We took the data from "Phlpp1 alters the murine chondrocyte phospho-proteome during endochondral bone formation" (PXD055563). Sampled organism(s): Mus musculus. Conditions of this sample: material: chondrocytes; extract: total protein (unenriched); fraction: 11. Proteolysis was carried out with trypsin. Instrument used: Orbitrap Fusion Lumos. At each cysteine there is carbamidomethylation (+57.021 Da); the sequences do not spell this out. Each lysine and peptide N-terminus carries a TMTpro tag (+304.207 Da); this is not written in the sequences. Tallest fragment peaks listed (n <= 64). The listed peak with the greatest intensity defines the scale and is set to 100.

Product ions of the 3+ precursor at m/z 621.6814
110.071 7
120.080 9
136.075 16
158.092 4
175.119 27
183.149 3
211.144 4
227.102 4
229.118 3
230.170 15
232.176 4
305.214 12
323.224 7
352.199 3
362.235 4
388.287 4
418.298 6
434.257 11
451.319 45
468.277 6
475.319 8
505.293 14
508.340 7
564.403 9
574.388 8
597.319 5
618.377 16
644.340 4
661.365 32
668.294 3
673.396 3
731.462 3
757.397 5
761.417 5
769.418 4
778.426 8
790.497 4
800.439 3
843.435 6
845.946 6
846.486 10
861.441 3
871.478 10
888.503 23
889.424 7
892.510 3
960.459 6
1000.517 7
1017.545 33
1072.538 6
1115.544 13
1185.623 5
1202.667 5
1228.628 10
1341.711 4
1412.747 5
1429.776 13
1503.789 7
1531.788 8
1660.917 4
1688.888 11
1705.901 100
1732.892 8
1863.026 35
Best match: EALLDEARPLFER
Confidence: almost certain, 99%
Theoretical neutral mass: 1862.0223 Da
Mass error: +0.1 ppm
Share of listed intensity explained: 44%
Bond coverage: 8 of 12
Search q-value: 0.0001
Precursor neutral mass: 1862.022 Da
Residues whose order the peaks leave open: A7-R8, P9-E12
What each peak is:
y1	175.119
y5	661.365
y7	888.503
y8	1017.545
y12	1429.776
b1	434.257
b2	505.293
b3	618.377
b4	731.462
b5	846.486
b8	1202.667
y1-NH3	158.092
y5-NH3	644.340
y6-NH3	800.439
y7-NH3	871.478
y8-NH3	1000.517
y9-NH3	1115.544
y10-NH3	1228.628
y11-NH3	1341.711
y12-NH3	1412.747
parent	1863.026
immonium F	120.080
cleaved tag	305.214